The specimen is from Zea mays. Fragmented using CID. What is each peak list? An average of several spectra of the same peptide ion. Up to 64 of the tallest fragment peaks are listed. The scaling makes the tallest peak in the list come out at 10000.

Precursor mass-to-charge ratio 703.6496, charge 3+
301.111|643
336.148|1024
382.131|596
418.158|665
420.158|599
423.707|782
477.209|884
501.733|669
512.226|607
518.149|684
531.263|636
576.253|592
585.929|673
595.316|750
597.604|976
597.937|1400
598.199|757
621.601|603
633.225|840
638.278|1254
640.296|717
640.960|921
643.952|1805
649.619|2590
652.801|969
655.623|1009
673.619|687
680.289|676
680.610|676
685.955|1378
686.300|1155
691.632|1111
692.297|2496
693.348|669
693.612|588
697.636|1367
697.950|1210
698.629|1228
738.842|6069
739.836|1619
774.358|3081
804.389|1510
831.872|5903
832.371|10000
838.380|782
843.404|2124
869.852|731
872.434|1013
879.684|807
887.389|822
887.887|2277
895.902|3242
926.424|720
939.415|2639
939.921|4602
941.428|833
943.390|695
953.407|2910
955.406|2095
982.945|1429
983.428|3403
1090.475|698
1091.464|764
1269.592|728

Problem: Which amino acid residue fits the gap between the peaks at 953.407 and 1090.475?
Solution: Subtraction gives 137.068, which matches the residue mass of histidine (H) (137.059).

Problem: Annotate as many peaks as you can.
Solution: 301.111 -> b4-18, 418.158 -> internal-SSQD, 477.209 -> y7^2+, 652.801 -> y10^2+, 655.623 -> y17^3+, 697.636 -> p-18^3+, 738.842 -> y12^2+, 774.358 -> y13^2+, 831.872 -> y14^2+, 832.371 -> y14^2+ isotope, 887.389 -> y15-17^2+, 895.902 -> y15^2+, 939.415 -> y16^2+, 939.921 -> y16^2+ isotope, 953.407 -> y7, 982.945 -> y17^2+, 1090.475 -> y8, 1091.464 -> y8 isotope

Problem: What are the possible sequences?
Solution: GSSSQDAATTLHPC[+57.0215]WEAYK
Estimated confidence: high